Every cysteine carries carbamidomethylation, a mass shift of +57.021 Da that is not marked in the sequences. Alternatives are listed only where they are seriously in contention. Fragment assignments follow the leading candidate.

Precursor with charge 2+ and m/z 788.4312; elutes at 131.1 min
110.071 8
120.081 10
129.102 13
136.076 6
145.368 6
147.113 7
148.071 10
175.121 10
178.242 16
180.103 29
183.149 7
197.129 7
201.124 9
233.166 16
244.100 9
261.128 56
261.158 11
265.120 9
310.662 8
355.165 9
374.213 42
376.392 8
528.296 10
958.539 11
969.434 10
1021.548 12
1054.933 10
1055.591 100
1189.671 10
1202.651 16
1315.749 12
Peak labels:
120.081  imm(F)
129.102  y1-H2O
147.113  y1
197.129  b2-CH4SO
201.124  internal SL
261.128  b2
374.213  b3
528.296  y10^2
958.539  y9
1055.591  y10
1202.651  y11
1315.749  y12
First choice: LM[+15.9949]LFPAANSLNQLK
Confidence in the match: 0.90
Not ruled out: none
Monoisotopic mass: 1574.8490 Da
Precursor error: -0.8 ppm
Intensity explained: 59%
Bond coverage: 5 of 13
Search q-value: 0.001
Source protein: Translation initiation factor eIF2B subunit epsilon (eif-2bepsilon, Q18994)
Protein's organism: Caenorhabditis elegans
Order not shown by the fragments: L1-M2, A6-L13

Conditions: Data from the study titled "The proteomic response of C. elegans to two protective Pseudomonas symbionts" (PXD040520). Source organism: Caenorhabditis elegans. Experimental condition: material: whole body; genotype: wild type; treatment: Pseudomonas lurida MYb11; time: 12 h post L4 (young adult); medium: peptone-free medium plates. Digestion enzyme: trypsin. Spectra were acquired by HCD fragmentation; the instrument was Orbitrap Fusion Lumos.